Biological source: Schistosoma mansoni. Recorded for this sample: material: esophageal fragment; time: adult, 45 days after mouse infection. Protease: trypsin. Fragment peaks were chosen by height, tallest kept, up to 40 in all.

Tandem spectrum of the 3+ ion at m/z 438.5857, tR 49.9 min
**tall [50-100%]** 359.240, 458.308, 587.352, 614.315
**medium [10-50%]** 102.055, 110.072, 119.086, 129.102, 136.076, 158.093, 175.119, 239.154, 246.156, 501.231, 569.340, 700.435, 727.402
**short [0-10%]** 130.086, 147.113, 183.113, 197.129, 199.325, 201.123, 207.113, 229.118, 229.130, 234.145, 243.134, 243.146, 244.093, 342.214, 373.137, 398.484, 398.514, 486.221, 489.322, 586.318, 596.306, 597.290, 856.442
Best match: KNEELLEVLAR [99%]
Modifications: none
Calculated mass: 1312.7351 Da
Share of listed intensity explained: 80%
Cleavages seen: 8 of 10
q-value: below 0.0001
Residues whose order the peaks leave open: K1-N2
Labelled peaks:
175.119 → y1
246.156 → y2
359.240 → y3
458.308 → y4
587.352 → y5
700.435 → y6
243.146 → b2
501.231 → b4
614.315 → b5
727.402 → b6
856.442 → b7
158.093 → y1-17
229.130 → y2-17
342.214 → y3-17
569.340 → y5-18
596.306 → b5-18
597.290 → b5-17
586.318 → a5
201.123 → int. EV-28
229.118 → int. EV
243.134 → int. EL
244.093 → int. NE
373.137 → int. NEE
486.221 → int. NEEL
102.055 → imm E